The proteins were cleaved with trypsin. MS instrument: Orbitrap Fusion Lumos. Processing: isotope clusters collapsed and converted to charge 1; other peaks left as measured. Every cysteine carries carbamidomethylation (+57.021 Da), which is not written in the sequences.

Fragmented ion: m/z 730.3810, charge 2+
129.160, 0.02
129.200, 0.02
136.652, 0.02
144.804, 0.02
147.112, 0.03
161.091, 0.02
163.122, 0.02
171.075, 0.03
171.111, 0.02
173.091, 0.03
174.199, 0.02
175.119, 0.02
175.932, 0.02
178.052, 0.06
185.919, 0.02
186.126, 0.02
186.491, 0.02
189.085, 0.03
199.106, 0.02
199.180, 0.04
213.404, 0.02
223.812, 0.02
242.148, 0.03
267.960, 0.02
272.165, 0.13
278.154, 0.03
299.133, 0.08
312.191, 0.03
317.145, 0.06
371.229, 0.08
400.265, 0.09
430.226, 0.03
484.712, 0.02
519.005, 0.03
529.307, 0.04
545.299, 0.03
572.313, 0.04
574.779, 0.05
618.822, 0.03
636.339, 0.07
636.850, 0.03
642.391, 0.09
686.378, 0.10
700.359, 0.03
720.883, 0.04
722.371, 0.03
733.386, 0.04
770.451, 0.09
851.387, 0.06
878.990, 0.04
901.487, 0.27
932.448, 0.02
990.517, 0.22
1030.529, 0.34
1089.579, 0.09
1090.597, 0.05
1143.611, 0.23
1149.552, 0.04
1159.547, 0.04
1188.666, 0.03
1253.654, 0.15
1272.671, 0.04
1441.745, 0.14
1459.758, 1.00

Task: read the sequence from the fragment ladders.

Given a precursor m/z of 730.3810 and a charge of 2+, the neutral mass equals 1458.747 Da.

y ladder (C-terminus first), start = water + proton (19.018):
y1 175.119: +156.101 = R
y3 400.265: +225.146 = tentatively K + P, order unknown
y4 529.307: +129.042 = E
y5 642.391: +113.084 = L/I
y6 770.451: +128.060 = Q
y7 901.487: +131.036 = M
y8 1030.529: +129.042 = E
y9 1143.611: +113.082 = L/I
Interval from the last y ion to the full peptide (MH+): 316.14 = tentatively C(+57.02) + R, order unknown

b series, N-terminal residue first, counted from a proton (1.007):
b2 189.085: +188.078 = tentatively G + M, or S + T, order unknown
b3 317.145: +128.060 = Q
b4 430.226: +113.081 = L/I

Sequence with mass gaps: [188.078]QLEMQLE[225.146]R. Each L may be isoleucine.

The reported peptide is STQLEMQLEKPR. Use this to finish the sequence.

Gap 188.078 -> ST (188.080)
Gap 225.146 -> KP (225.148)
The peptide's calculated mass is 1458.750 Da.

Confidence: very strong
Peak assignments: 175.12 (y(1)) | 400.27 (y(3)) | 529.31 (y(4)) | 642.39 (y(5)) | 770.45 (y(6)) | 901.49 (y(7)) | 1030.53 (y(8)) | 1143.61 (y(9)) | 572.31 (y(9)++) | 636.34 (y(10)++) | 189.09 (b(2)) | 317.15 (b(3)) | 430.23 (b(4)) | 1253.65 (y(10)-H2O) | 171.08 (b(2)-H2O) | 299.13 (b(3)-H2O) | 161.09 (a(2)) | 1459.76 (p) | 371.23 (internal-LEK)